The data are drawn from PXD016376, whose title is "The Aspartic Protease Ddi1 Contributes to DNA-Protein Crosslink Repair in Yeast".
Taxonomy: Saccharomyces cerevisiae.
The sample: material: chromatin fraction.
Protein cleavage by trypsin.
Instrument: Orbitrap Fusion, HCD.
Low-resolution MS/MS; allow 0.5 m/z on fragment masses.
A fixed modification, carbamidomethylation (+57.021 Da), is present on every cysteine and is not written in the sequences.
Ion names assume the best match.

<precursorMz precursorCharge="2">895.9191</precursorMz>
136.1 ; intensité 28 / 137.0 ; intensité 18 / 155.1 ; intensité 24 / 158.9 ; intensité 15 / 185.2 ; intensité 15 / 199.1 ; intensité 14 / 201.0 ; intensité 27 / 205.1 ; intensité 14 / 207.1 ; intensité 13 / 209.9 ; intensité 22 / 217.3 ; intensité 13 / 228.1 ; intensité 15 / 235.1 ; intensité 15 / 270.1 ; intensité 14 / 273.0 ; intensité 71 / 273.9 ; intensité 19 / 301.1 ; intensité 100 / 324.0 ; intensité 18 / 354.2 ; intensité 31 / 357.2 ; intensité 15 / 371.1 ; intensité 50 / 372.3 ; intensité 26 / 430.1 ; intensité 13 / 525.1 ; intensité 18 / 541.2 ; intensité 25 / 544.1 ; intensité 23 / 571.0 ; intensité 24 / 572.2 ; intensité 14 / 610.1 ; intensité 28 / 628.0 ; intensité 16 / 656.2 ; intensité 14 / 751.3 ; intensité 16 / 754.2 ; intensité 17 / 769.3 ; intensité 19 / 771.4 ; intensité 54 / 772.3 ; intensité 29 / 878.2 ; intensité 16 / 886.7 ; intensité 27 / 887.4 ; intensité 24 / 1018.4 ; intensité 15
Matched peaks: 136.1: Y immonium, 155.1: y1, 270.1: y2, 273.0: a2, 301.1: b2, 354.2: b3-H2O or y3-NH3, 371.1: y3, 541.2: y5, 544.1: b5, 656.2: y6, 751.3: y7-H2O, 769.3: y7
Proposed sequence: HYAGDVTYDIDGITDK[Label:13C(6)15N(2)], 0.99
Molecular formula: C72[13C]6H115N17[15N]2O29 | Monoisotopic mass: 1789.8250 Da | Precursor mass error: -0.8 ppm | Explained intensity: 43% | Bonds covered: 8 of 15 | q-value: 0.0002 | Measured neutral mass: 1789.824 Da